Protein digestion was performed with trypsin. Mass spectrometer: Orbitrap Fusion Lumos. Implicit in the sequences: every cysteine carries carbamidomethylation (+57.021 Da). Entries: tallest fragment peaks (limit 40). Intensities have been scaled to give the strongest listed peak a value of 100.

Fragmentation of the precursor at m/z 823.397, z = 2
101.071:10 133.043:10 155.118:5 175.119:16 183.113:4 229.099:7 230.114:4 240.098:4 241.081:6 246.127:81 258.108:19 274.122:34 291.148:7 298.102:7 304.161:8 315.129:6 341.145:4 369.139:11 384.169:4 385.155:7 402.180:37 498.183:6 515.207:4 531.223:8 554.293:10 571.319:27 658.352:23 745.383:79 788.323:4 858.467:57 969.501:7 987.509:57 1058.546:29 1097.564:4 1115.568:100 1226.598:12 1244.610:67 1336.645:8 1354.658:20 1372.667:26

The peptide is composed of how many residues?
15 residues in total.

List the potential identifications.
  CLQEGAEISSPAVER	0.99

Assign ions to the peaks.
101.071: imm. Q
133.043: a1
175.119: y1
230.114: internal QE-CO
240.098: internal QE-H2O
246.127: a2
258.108: internal QE
274.122: b2
304.161: y2
315.129: internal QEG
384.169: b3-H2O
385.155: b3-NH3
402.180: b3
531.223: b4
554.293: y5-NH3
571.319: y5
658.352: y6
745.383: y7
788.323: b7
858.467: y8
969.501: y9-H2O
987.509: y9
1058.546: y10
1097.564: y11-H2O
1115.568: y11
1226.598: y12-H2O
1244.610: y12
1354.658: y13-H2O
1372.667: y13

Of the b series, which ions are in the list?
b2, b3, b4 and b7.

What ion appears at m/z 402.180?
The ion b3 accounts for m/z 402.180: the first 3 residues (CLQ), charge 1+.

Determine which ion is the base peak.
The peak at m/z 1115.568 is assigned to y11, which represents the last 11 residues (GAEISSPAVER), charge 1+.